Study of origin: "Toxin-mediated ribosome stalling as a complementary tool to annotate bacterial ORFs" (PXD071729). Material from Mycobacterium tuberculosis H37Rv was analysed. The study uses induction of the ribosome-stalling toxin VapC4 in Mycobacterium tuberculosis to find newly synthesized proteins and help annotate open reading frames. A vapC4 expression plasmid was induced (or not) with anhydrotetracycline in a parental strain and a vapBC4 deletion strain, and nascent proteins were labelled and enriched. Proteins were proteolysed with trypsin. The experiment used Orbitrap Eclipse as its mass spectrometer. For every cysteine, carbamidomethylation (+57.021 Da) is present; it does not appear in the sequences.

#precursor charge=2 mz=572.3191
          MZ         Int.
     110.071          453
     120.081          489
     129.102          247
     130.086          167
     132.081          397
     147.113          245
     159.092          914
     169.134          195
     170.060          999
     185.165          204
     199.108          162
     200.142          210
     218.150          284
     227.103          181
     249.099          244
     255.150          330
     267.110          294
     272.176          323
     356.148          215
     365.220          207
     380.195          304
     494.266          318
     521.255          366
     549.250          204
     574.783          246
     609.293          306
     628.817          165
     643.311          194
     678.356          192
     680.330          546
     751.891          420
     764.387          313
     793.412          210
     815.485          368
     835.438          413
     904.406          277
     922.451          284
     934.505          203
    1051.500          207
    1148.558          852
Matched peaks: 272.176 y2 +PR, 815.485 y7, 255.150 y2-NH3, 159.092 imm W
ID: WAAPYLAVPR
Probability correct: 60%
Alternative assignments: none
Precursor neutral mass: 1142.624 Da
Looks chimeric with: WLEHPEELADEFAK [z=3] - 147.113 y1, 218.150 y2, 365.220 y3, 680.330 y6, 793.412 y7, 922.451 y8, 1051.500 y9